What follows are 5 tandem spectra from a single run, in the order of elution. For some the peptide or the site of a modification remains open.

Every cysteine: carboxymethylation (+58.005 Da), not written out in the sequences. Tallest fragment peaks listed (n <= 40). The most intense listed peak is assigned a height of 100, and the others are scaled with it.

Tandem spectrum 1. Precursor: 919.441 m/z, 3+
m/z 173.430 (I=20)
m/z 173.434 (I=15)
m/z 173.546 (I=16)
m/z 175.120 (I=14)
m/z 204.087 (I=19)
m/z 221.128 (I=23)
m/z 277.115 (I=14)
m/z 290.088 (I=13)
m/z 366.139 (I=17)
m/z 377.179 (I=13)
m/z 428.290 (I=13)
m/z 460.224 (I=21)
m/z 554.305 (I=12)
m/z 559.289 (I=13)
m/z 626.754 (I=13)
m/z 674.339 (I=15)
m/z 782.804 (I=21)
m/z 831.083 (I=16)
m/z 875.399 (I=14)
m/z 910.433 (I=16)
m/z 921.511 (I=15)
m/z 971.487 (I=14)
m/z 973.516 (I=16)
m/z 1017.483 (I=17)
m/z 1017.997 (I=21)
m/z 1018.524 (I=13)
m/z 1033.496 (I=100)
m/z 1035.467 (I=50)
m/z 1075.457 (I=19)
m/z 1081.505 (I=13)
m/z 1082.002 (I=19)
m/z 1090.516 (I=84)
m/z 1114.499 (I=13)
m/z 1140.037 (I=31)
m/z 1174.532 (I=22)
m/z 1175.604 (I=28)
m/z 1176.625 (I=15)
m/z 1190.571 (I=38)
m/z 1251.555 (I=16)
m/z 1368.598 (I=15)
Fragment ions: {"175.120": "y1", "221.128": "a2", "377.179": "b3", "460.224": "b4-H2O", "559.289": "b5-H2O", "875.399": "y8", "1033.496": "y20 2+", "1075.457": "y10", "1081.505": "y21-H2O 2+", "1082.002": "y21-NH3 2+", "1090.516": "y21 2+", "1140.037": "y22 2+", "1174.532": "y11", "1190.571": "y23 2+", "1368.598": "y13"}
Best match: TFQTVNPTTGEVIGHVAEGDQADVDR
Match confidence: fairly high
Modified residues: none; Order not shown by the fragments: T1-Q3, P7-I13, G14-H15, A17-E18, G19-D25

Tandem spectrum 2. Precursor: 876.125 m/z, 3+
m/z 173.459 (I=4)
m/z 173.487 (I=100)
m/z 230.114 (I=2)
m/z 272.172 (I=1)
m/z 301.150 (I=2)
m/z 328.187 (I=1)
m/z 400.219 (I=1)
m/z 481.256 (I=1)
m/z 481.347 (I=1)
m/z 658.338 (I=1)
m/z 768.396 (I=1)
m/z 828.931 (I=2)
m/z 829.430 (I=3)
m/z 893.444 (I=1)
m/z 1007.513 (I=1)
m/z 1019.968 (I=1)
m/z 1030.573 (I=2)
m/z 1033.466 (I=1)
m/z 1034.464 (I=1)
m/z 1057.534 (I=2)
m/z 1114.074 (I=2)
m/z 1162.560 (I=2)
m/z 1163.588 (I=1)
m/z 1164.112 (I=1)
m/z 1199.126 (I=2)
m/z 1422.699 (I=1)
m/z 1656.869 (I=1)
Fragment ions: {"230.114": "b2", "272.172": "y2", "301.150": "b3", "400.219": "b4", "828.931": "y14 2+", "829.430": "y14 2+ isotope", "893.444": "y15 2+", "1030.573": "y8", "1057.534": "y18 2+", "1114.074": "y19 2+", "1199.126": "y21 2+", "1656.869": "y14"}
Best match: TQAVLTVQEPQDGTQPWFISKPR
Match confidence: fairly high
Modified residues: none; Order not shown by the fragments: T1-Q2, T6-Q8, P10-Q15, P16-K21, P22-R23

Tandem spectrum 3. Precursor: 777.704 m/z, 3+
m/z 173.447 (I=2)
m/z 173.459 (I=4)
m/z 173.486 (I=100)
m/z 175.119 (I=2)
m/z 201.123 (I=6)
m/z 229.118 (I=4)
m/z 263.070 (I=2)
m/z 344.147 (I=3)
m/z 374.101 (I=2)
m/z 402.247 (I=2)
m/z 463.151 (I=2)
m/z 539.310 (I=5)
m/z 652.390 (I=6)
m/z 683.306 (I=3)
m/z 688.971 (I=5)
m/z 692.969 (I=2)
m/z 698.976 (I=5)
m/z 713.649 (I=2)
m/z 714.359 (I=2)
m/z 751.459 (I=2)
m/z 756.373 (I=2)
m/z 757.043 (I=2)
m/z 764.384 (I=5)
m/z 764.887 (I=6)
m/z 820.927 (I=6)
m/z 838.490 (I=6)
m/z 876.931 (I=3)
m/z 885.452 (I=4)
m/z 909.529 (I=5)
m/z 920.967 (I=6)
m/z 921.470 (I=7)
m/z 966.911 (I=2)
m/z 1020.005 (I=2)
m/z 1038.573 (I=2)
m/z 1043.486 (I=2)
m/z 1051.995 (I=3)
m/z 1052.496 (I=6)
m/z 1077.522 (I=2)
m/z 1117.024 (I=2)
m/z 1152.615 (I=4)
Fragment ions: {"175.119": "y1", "201.123": "a2", "229.118": "b2", "344.147": "b3", "402.247": "y3", "463.151": "EDM[+15.9949]A internal", "539.310": "y4", "652.390": "y5", "751.459": "y6", "756.373": "precursor-CH4SO 3+", "764.384": "y13 2+", "764.887": "y13 2+ isotope", "820.927": "y14 2+", "838.490": "y7", "876.931": "y15-NH3 2+", "885.452": "y15 2+", "909.529": "y8", "920.967": "y16 2+", "921.470": "y16 2+ isotope", "1020.005": "y18-CH4SO 2+", "1038.573": "y9", "1043.486": "y18-NH3 2+", "1051.995": "y18 2+", "1052.496": "y18 2+ isotope", "1152.615": "y10"}
Best match: VEDM[+15.9949]AELTCLNEASVLHNLR
Match confidence: high
Modified residues: oxidation on M4; Order not shown by the fragments: V1-E2, T8-L10, N18-L19

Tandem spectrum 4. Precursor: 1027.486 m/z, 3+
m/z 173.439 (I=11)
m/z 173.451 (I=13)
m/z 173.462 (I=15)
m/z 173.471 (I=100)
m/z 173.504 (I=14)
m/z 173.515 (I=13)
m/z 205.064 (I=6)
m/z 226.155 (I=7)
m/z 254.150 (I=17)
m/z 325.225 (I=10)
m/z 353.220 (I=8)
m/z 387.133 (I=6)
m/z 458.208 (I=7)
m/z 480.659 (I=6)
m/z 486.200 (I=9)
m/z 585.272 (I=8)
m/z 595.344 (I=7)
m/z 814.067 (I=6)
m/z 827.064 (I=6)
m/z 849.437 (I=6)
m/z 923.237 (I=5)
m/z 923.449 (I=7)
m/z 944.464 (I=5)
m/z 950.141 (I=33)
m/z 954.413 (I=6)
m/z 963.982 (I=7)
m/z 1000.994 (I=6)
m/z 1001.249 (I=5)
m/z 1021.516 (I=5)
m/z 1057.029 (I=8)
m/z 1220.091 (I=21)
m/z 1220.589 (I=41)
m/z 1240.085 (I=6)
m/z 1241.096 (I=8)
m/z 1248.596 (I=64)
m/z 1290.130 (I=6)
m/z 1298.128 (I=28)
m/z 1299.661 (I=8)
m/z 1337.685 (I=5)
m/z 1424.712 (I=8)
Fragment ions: {"205.064": "a2", "254.150": "PGV internal", "353.220": "PGVV internal", "387.133": "b4", "458.208": "a5", "486.200": "b5", "585.272": "b6", "595.344": "y5", "849.437": "y14 2+", "950.141": "y26 3+", "1220.091": "y21 2+", "1220.589": "y21 2+ isotope", "1240.085": "y22-NH3 2+", "1248.596": "y22 2+", "1298.128": "y23 2+", "1424.712": "y26 2+"}
Best match: CAPGVVGPTEADIDFDIIRNDNDTFTVK
Match confidence: fairly high
Modified residues: only the fixed ones; Order not shown by the fragments: C1-A2, P3-G4, P8-D14, F15-D23, T24-K28

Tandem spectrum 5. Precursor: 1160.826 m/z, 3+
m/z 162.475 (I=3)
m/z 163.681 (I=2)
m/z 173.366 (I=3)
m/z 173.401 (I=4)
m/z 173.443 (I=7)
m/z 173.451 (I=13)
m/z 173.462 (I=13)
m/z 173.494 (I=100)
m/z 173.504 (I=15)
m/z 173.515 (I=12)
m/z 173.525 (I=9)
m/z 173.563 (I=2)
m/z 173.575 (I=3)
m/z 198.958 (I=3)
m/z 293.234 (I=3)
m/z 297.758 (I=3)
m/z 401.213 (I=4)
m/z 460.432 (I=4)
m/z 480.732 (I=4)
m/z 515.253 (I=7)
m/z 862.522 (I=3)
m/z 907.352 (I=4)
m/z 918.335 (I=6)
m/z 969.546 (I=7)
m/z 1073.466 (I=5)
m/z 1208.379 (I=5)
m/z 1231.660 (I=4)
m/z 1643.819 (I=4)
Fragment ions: {"401.213": "y3", "515.253": "y4", "918.335": "b8", "969.546": "y8", "1208.379": "b10", "1231.660": "y10", "1643.819": "y14"}
Best match: HDDSSDNFCEADDIQSPDAEYVDLLLNPER
Match confidence: low

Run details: Sampled organism(s): Sus scrofa. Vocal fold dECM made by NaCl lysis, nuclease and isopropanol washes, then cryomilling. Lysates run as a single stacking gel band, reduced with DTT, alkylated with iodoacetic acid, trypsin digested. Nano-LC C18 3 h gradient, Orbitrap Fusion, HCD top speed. Experimental condition: material: vocal fold; treatment: decellularized. Enzyme used for proteolysis: trypsin. Note that the instrument was Orbitrap Fusion.